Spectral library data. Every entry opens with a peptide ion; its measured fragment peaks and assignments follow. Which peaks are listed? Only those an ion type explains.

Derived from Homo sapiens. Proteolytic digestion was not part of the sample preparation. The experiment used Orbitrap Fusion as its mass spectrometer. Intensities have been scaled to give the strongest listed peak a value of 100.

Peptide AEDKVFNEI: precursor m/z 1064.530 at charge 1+
1047.503 2 parent-NH3
933.430 3 b8
916.408 3 b8-NH3
864.452 3 y7
804.386 3 b7
787.367 3 b7-NH3
690.348 35 b6
672.336 2 b6-H2O
662.353 7 a6
543.278 100 b5
525.268 63 b5-H2O
515.283 22 a5
490.269 2 int(DKVF)
490.231 6 int(VFNE)
444.210 25 b4
426.199 7 b4-H2O
391.162 7 int(FNE)
375.241 1 int(KVF)
373.172 3 int(EDK)
361.188 3 int(VFN)
355.161 7 int(EDK-H2O)
343.198 6 int(DKV)
316.114 15 b3
262.118 2 int(FN)
247.144 2 int(VF)
245.077 1 int(ED)
244.129 46 int(DK)
244.093 6 int(NE)
228.170 1 int(KV)
219.149 2 int(VF-CO)
201.087 15 b2
200.176 1 int(KV-CO)
173.092 6 a2
Posterior probability: 0.99